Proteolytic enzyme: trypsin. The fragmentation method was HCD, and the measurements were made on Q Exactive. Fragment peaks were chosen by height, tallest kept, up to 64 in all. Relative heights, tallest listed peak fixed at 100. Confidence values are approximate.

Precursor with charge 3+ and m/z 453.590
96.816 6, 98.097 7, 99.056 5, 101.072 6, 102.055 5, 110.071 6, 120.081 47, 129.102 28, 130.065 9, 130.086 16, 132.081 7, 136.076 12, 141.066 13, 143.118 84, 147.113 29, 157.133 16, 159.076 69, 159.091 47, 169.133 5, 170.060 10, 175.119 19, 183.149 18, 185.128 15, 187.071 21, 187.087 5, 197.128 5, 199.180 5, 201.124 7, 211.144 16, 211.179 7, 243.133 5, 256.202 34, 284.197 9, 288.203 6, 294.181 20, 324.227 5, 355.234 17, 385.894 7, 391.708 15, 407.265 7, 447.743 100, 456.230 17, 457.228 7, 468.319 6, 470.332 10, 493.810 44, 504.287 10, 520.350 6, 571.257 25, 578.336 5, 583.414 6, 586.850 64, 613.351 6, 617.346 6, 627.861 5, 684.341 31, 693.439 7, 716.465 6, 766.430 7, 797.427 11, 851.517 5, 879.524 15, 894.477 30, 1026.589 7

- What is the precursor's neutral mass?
  The value is 1357.748 Da, the product of (m/z − 1.00728) and 3.

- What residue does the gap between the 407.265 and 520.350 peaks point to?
  The two peaks differ by 113.085; this matches leucine or isoleucine (L/I), residue mass 113.084.

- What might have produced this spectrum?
  DAWNRPVLLFK (near certain)

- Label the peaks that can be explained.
  m/z 147.113: y1
m/z 294.181: y2
m/z 407.265: y3
m/z 520.350: y4
m/z 716.465: y6
m/z 493.810: y8++
m/z 586.850: y9++
m/z 187.071: b2
m/z 129.102: y1-H2O
m/z 130.086: y1-NH3
m/z 578.336: y9-NH3++
m/z 159.076: a2
m/z 457.228: int WNR
m/z 120.081: Imm-F
m/z 159.091: Imm-W

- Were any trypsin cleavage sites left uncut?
  None were missed.

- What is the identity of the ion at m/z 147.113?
  The annotation at m/z 147.113 is y1, which stands for the last residue (K), charge 1+.